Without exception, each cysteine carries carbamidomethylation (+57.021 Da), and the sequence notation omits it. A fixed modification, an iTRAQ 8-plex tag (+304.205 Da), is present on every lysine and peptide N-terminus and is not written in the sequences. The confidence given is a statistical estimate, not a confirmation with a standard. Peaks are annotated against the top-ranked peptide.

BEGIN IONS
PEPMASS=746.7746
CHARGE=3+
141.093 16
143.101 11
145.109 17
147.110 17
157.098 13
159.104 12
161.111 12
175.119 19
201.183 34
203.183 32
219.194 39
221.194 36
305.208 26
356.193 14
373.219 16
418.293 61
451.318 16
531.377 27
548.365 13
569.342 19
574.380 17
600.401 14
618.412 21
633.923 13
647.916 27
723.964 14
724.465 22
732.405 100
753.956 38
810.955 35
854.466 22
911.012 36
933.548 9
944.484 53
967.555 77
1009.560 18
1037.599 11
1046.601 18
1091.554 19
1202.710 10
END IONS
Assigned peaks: y1 175.119, y3-NH3 356.193, y3 373.219, b1 418.293, b2 531.377, y5 569.342, b5²⁺ 574.380, b3-H2O 600.401, b3 618.412, b6²⁺ 647.916, y6 732.405, b8²⁺ 753.956, y11²⁺ 810.955, y12²⁺ 854.466, y13²⁺ 911.012, b11²⁺ 933.548, y8 944.484, y9 1091.554
Peptide call: LLSPKFPDYPVPTR
Certainty: very high, 99%
Mods: only the fixed ones | Elemental formula: C92[13C]14H168N24[15N]2O26 | Share of listed intensity explained: 53% | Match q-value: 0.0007 | Protein: NAD-dependent epimerase/dehydratase domain-containing protein (PTTT1_LOCUS32753, A0A8J9S9Z5) | Location: 276-289 | Precursor neutral mass: 2237.302 Da | Order not shown by the fragments: P4-K5, P7-D8, P10-V11, P12-T13

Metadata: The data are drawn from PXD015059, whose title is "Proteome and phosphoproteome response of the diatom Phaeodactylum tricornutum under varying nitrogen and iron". The sample under study is from Phaeodactylum tricornutum. Recorded for this sample: material: cells. Proteins were cut into peptides with trypsin. The instrument used was LTQ Orbitrap Velos.